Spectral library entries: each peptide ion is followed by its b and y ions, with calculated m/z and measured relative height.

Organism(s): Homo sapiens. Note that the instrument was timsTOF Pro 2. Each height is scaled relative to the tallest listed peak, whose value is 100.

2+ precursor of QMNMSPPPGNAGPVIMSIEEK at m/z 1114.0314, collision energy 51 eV
260.106 = 69% "b(2)"
374.149 = 38% "b(3)"
405.198 = 37% "y(3)"
505.190 = 100% "b(4)"
592.222 = 46% "b(5)"
605.314 = 45% "y(5)"
689.275 = 29% "b(6)"
736.355 = 26% "y(6)"
849.439 = 54% "y(7)"
1102.581 = 31% "y(10)"
1279.556 = 53% "b(13)"
1491.708 = 22% "b(15)"
1538.788 = 20% "y(15)"

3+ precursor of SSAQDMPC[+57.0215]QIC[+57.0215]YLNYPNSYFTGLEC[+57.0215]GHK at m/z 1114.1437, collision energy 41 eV
374.167 = 53% "b(4)"
489.194 = 100% "b(5)"
501.224 = 41% "y(4)"
606.279 = 40% "y(10)++"
620.234 = 46% "b(6)"
630.266 = 46% "y(5)"
649.795 = 83% "y(11)++"
717.287 = 37% "b(7)"
755.343 = 42% "y(13)++"
800.372 = 34% "y(7)"
836.875 = 55% "y(14)++"
877.318 = 26% "b(8)"
893.896 = 41% "y(15)++"
901.420 = 29% "y(8)"
950.438 = 31% "y(16)++"
1005.376 = 41% "b(9)"
1048.488 = 51% "y(9)"
1111.985 = 52% "y(18)++"
1118.460 = 63% "b(10)"
1211.551 = 75% "y(10)"
1232.557 = 52% "y(20)++"
1361.098 = 67% "y(22)++"
1426.619 = 25% "y(23)++"

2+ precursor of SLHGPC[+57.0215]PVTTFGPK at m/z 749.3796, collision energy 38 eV
301.187 = 35% "y(3)"
338.182 = 100% "b(3)"
395.204 = 40% "b(4)"
448.255 = 46% "y(4)"
549.303 = 39% "y(5)"
650.351 = 48% "y(6)"
652.287 = 34% "b(6)"
749.340 = 91% "b(7)"
749.419 = 35% "y(7)"
846.472 = 14% "y(8)"
848.408 = 35% "b(8)"
949.456 = 8% "b(9)"
1006.503 = 27% "y(9)"
1050.504 = 28% "b(10)"
1103.555 = 41% "y(10)"
1160.577 = 20% "y(11)"
1197.572 = 32% "b(11)"

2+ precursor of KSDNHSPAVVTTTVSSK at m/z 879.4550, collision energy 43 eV
234.145 = 100% "y(2)"
420.245 = 47% "y(4)"
582.263 = 96% "b(5)"
669.295 = 50% "b(6)"
1089.615 = 64% "y(11)"
1136.569 = 25% "b(11)"

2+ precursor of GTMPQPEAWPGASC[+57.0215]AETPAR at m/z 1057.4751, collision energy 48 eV
515.228 = 94% "b(5)"
573.299 = 7% "y(5)"
644.336 = 90% "y(6)"
741.324 = 68% "b(7)"
812.361 = 20% "b(8)"
891.399 = 100% "y(8)"
998.440 = 80% "b(9)"
1019.457 = 46% "y(10)"
1095.493 = 34% "b(10)"
1116.510 = 51% "y(11)"
1223.551 = 67% "b(12)"
1373.627 = 49% "y(13)"